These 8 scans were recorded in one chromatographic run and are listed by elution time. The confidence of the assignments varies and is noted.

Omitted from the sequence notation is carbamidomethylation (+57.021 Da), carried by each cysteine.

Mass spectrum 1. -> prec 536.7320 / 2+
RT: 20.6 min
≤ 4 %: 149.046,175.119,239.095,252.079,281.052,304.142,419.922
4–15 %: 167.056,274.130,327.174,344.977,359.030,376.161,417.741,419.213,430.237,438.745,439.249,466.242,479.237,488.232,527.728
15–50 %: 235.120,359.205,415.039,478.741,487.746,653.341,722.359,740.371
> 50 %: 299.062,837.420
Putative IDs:
* HPSPQS[Phospho]PSR, very high
Matched intensity: 58% | Neutral mass: 1071.449 Da
Fragment ions: y1+ (175.119); b2+ (235.120); b3-H2O+ (304.142); y6-H3PO4++ (327.174); y3+ (359.205); y6++ (376.161); y8-H3PO4++ (419.213); precursor-H3PO4++ (487.746); precursor-H2O++ (527.728); y6-H3PO4+ (653.341); y7-H3PO4+ (740.371); y8-H3PO4+ (837.420)

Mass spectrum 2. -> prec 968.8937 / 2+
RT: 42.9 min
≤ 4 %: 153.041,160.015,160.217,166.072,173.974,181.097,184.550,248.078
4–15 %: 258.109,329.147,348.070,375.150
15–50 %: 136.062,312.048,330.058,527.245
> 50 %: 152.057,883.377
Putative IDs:
* AGEAPTENPAPATEQSS[Phospho]AE, very low
* AGEAPTENPAPATEQS[Phospho]SAE, very low
* AGEAPTENPAPAT[Phospho]EQSSAE, very low
Too few site-determining ions to place the modification firmly.
Neutral mass: 1935.773 Da
Fragment ions under the best match: b3+ (258.109); b4+ (329.147); y4-H3PO4+ (375.150); b6+ (527.245)

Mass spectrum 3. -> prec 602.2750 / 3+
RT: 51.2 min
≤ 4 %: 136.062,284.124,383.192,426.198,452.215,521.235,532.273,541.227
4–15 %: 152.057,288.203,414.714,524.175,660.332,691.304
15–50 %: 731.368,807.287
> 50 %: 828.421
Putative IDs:
* STS[Phospho]PAPADVAPAQEDLR, low
* S[Phospho]TSPAPADVAPAQEDLR, very low
* ST[Phospho]SPAPADVAPAQEDLR, very low
Too few site-determining ions to place the modification firmly.
Neutral mass: 1803.803 Da
Fragment ions under the best match: int(PAD) (284.124); y2+ (288.203); int(PADV) (383.192); y7++ (414.714); b5-H3PO4+ (426.198); int(PAPAD) (452.215); b5+ (524.175); y4+ (532.273); int(PAQED) (541.227); y5+ (660.332); y6+ (731.368); b8+ (807.287); y7+ (828.421)

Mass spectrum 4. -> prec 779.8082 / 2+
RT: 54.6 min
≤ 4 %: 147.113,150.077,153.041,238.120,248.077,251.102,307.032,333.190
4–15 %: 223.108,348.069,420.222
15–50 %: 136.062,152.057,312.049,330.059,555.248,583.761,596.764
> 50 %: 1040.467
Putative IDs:
* YSTS[Phospho]PASSDYSWK, high
Matched intensity: 42% | Neutral mass: 1557.602 Da
Fragment ions: y1+ (147.113); a2+ (223.108); b2+ (251.102); y2+ (333.190); y3+ (420.222); y10-H3PO4++ (555.248); y9+ (1040.467)

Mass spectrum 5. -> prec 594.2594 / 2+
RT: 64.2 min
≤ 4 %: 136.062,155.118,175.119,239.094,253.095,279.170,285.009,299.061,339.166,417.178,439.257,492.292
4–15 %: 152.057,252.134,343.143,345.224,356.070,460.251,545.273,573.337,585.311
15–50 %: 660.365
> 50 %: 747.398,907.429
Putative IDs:
* S[Phospho]LCSSLDGLR, very high
Matched intensity: 82% | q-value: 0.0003 | Neutral mass: 1186.504 Da
Fragment ions: y1+ (175.119); a2+ (253.095); b3-H3PO4+ (343.143); y3+ (345.224); y4+ (460.251); precursor-H3PO4++ (545.273); y5+ (573.337); y6+ (660.365); y7+ (747.398); y8+ (907.429)

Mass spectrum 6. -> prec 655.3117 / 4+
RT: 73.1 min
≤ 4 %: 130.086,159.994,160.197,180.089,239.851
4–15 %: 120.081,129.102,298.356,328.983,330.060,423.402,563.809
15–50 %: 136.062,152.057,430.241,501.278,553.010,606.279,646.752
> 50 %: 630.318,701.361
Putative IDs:
* SNSAPLIHGLSDSS[Phospho]PVFQAEAPSAR, very low
* S[Phospho]NSAPLIHGLSDSSPVFQAEAPSAR, very low
* SNS[Phospho]APLIHGLSDSSPVFQAEAPSAR, very low
* SNSAPLIHGLSDS[Phospho]SPVFQAEAPSAR, very low
Too few site-determining ions to place the modification firmly.
Neutral mass: 2617.218 Da
Fragment ions under the best match: imm. F (120.081); y4+ (430.241); y5+ (501.278); y6+ (630.318); y7+ (701.361)

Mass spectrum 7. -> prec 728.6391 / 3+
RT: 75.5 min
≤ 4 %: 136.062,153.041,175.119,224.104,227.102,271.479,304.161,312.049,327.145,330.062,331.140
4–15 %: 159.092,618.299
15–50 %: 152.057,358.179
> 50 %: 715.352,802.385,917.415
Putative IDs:
* ASWGLQDS[Phospho]PGSTDSPWQER, moderate
* AS[Phospho]WGLQDSPGSTDSPWQER, very low
* ASWGLQDSPGS[Phospho]TDSPWQER, very low
Too few site-determining ions to place the modification firmly.
Neutral mass: 2182.895 Da
Fragment ions under the best match: imm. W (159.092); y1+ (175.119); y2+ (304.161); b3-H2O+ (327.145); int(SWG) (331.140); y5++ (358.179); y4+ (618.299); y5+ (715.352); y6+ (802.385); y7+ (917.415)

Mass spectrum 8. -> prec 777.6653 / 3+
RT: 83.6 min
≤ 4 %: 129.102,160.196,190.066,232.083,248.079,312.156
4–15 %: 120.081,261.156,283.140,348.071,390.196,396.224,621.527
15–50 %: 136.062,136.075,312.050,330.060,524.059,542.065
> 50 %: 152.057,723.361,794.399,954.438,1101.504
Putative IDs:
* S[Phospho]AYPGQITSNMFCAGYLEGGK, very low
* SAYPGQITS[Phospho]NMFCAGYLEGGK, very low
* SAYPGQIT[Phospho]SNMFCAGYLEGGK, very low
* SAY[Phospho]PGQITSNMFCAGYLEGGK, very low
Too few site-determining ions to place the modification firmly.
Neutral mass: 2329.974 Da
Fragment ions under the best match: imm. F (120.081); y1-H2O+ (129.102); imm. Y (136.075); y3+ (261.156); int(PGQ) (283.140); y4+ (390.196); int(PGQI) (396.224); y7+ (723.361); y8+ (794.399); y9+ (954.438); y10+ (1101.504)

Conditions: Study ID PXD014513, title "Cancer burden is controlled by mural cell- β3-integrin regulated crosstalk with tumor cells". Sample origin: Mus musculus. Lysis in 8 M urea, dilution to 2 M with HEPES, trypsin digestion, Oasis-HLB desalting, TiO2 phosphopeptide enrichment; LC-MS/MS on Q Exactive Plus. The sample: extract: TiO2 phosphopeptide enrichment. The sample was digested using trypsin. Mass spectrometer used: Q Exactive Plus.